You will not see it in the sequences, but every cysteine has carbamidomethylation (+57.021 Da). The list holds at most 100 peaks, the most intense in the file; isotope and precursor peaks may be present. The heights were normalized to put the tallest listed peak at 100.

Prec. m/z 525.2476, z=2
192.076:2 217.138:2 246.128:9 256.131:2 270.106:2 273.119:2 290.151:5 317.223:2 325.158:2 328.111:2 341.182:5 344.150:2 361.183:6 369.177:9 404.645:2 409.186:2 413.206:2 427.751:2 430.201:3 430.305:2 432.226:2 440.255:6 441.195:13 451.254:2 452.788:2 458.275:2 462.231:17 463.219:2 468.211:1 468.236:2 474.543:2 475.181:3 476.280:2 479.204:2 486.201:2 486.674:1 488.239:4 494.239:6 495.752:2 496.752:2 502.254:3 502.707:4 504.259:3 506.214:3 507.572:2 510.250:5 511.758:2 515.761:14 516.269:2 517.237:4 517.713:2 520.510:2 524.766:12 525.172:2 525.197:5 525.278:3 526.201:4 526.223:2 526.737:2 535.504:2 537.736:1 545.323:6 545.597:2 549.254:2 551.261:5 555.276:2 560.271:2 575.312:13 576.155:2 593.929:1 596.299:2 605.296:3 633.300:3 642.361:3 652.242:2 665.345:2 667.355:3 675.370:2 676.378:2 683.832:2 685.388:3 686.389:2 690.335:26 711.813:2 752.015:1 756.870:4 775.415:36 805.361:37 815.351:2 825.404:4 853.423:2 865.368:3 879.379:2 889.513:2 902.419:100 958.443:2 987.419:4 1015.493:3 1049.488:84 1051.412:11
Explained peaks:
ion	m/z
y2	290.15
y3	361.18
y4	462.23
y5	575.31
y6	690.34
y7	805.36
y8	902.42
b4	475.18
y2-NH3	273.12
y3-NH3	344.15
precursor	1049.49
int PDD	328.11
int PDDI	441.20
Best hit: FPDDITADR
Confidence in the match: secure
Modifications: none; Calculated monoisotopic mass: 1048.4825 Da; Intensity explained: 51%; Backbone bonds with an ion: 7 of 8; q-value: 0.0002; From protein: Prepilin-type N-terminal cleavage/methylation domain-containing protein (Amuc_0394, B2UNC1); Protein positions: 72-80; Taxon: Akkermansia muciniphila; Stretches of unproven order: D8-R9

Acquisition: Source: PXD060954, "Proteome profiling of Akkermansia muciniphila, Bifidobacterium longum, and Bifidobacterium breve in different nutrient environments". This sample is of Akkermansia muciniphila ATCC BAA-835 origin. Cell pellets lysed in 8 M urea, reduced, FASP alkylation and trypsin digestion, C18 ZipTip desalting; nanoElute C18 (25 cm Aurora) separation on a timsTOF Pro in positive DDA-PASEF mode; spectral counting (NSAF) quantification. Recorded for this sample: strain: ATCC BAA-835; treatment: monoculture; medium: BHI base medium; material: cell pellet; time: 24 h. Digested with trypsin. Instrument of acquisition: timsTOF Pro.